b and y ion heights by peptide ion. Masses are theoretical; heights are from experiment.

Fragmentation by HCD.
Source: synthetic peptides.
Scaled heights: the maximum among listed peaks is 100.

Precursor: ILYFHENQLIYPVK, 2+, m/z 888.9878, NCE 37
[147.113] 71 = y1+
[227.175] 63 = b2+
[246.181] 29 = y2+
[343.234] 100 = y3+
[390.239] 18 = b3+
[506.297] 43 = y4+
[674.366] 16 = b5+
[803.409] 18 = b6+
[917.452] 17 = b7+
[1045.510] 67 = b8+
[1158.594] 31 = b9+
[1240.668] 13 = y10+
[1387.737] 8 = y11+

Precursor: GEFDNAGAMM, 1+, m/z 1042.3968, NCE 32
[187.071] 100 = b2+
[281.099] 59 = y2+
[334.140] 60 = b3+
[449.167] 83 = b4+
[634.247] 88 = b6+
[762.305] 54 = b8+

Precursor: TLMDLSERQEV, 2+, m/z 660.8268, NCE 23
[215.139] 72 = b2+
[247.129] 7 = y2+
[346.180] 11 = b3+
[461.206] 15 = b4+
[531.289] 9 = y4+
[537.766] 7 = b9++
[553.761] 25 = y9++
[574.291] 10 = b5+
[602.287] 38 = b10++
[747.363] 47 = y6+
[860.447] 20 = y7+
[946.466] 7 = b8+
[975.474] 59 = y8+
[1074.525] 13 = b9+
[1106.515] 100 = y9+

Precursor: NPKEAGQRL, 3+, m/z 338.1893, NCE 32
[132.102] 8 = y1+
[237.145] 8 = y4++
[288.203] 49 = y2+
[416.262] 67 = y3+
[473.283] 96 = y4+
[544.320] 51 = y5+
[673.363] 100 = y6+
[801.458] 25 = y7+

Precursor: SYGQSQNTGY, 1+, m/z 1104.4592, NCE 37
[182.081] 18 = y1+
[239.103] 14 = y2+
[251.103] 100 = b2+
[308.124] 32 = b3+
[340.150] 7 = y3+
[436.183] 38 = b4+
[523.215] 14 = b5+
[651.273] 3 = b6+

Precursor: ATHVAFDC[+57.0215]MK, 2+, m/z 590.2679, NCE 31
[147.113] 12 = y1+
[173.092] 3 = b2+
[278.153] 6 = y2+
[310.151] 52 = b3+
[371.680] 1 = b7++
[409.219] 24 = b4+
[438.184] 31 = y3+
[480.257] 9 = b5+
[504.225] 100 = y8++
[553.211] 9 = y4+
[554.749] 20 = y9++
[627.325] 2 = b6+
[700.279] 20 = y5+
[742.352] 8 = b7+
[771.316] 90 = y6+
[870.385] 59 = y7+
[902.383] 6 = b8+
[1007.444] 11 = y8+
[1033.423] 2 = b9+

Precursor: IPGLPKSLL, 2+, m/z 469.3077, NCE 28
[132.102] 3 = y1+
[211.144] 3 = b2+
[245.186] 1 = y2+
[268.166] 7 = b3+
[279.186] 1 = y5++
[303.702] 1 = b6++
[332.218] 1 = y3+
[335.729] 1 = y6++
[347.218] 4 = b7++
[381.250] 2 = b4+
[403.760] 2 = b8++
[412.766] 100 = y8++
[460.313] 1 = y4+
[478.302] 1 = b5+
[557.366] 21 = y5+
[606.397] 1 = b6+
[670.450] 2 = y6+
[693.429] 4 = b7+
[727.471] 11 = y7+
[806.513] 1 = b8+
[824.524] 11 = y8+

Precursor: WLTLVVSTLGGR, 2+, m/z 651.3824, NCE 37
[175.119] 13 = y1+
[232.140] 3 = y2+
[289.162] 9 = y3+
[300.171] 31 = b2+
[401.218] 24 = b3+
[402.246] 8 = y4+
[451.277] 4 = y9++
[503.294] 12 = y5+
[514.302] 2 = b4+
[590.326] 47 = y6+
[613.371] 3 = b5+
[689.394] 86 = y7+
[788.462] 68 = y8+
[901.547] 41 = y9+
[1002.594] 100 = y10+
[1115.678] 15 = y11+

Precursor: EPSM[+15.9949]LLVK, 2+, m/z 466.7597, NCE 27
[147.113] 100 = y1+
[227.103] 1 = b2+
[246.181] 72 = y2+
[310.196] 1 = y5++
[353.712] 23 = y6++
[359.265] 42 = y3+
[402.238] 26 = y7++
[472.349] 45 = y4+
[619.385] 14 = y5+
[706.417] 65 = y6+
[803.470] 3 = y7+

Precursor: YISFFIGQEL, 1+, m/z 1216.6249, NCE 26
[446.225] 29 = y4+
[511.255] 13 = b4+
[559.309] 54 = y5+
[658.324] 100 = b5+
[706.377] 40 = y6+
[771.408] 66 = b6+
[853.445] 19 = y7+
[940.477] 14 = y8+
[956.488] 27 = b8+
[1085.530] 55 = b9+

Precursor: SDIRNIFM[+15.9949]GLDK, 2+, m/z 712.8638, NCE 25
[147.113] 10 = y1+
[262.140] 9 = y2+
[432.245] 3 = y4+
[472.251] 3 = b4+
[611.834] 100 = y10++
[699.378] 3 = b6+
[953.476] 2 = y8+
[993.482] 3 = b8+
[1050.504] 5 = b9+
[1163.588] 7 = b10+
[1278.615] 7 = b11+

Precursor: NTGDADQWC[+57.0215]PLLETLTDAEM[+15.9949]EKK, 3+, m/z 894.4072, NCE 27
[147.113] 14 = y1+
[216.098] 59 = b2+
[275.208] 6 = y2+
[388.146] 20 = b4+
[459.183] 6 = b5+
[574.210] 9 = b6+
[655.811] 7 = y11++
[702.269] 7 = b7+
[712.353] 6 = y12++
[751.365] 25 = y6+
[817.421] 53 = y14++
[897.437] 100 = y15++
[967.440] 30 = y8+
[990.476] 87 = y16++
[1048.379] 16 = b9+
[1054.506] 39 = y17++
[1080.524] 24 = y9+
[1112.019] 60 = y18++
[1147.538] 46 = y19++
[1181.572] 22 = y10+
[1205.051] 18 = y20++
[1233.562] 73 = y21++
[1310.614] 27 = y11+
[1423.698] 8 = y12+
[1633.835] 15 = y14+

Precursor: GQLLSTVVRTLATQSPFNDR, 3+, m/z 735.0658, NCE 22
[175.119] 4 = y1+
[186.087] 59 = b2+
[299.171] 71 = b3+
[324.659] 10 = y5++
[368.175] 5 = y6++
[412.255] 32 = b4+
[432.204] 4 = y7++
[477.790] 2 = b9++
[482.728] 14 = y8++
[499.287] 9 = b5+
[518.246] 7 = y9++
[528.314] 8 = b10++
[584.856] 14 = b11++
[600.335] 4 = b6+
[620.375] 18 = b12++
[648.310] 43 = y5+
[670.898] 10 = b13++
[699.404] 9 = b7+
[703.363] 13 = y12++
[752.897] 25 = y13++
[778.444] 22 = b15++
[802.431] 18 = y14++
[852.955] 27 = y15++
[863.401] 11 = y7+
[896.471] 100 = y16++
[953.013] 61 = y17++
[1009.555] 42 = y18++
[1035.485] 24 = y9+
[1239.742] 7 = b12+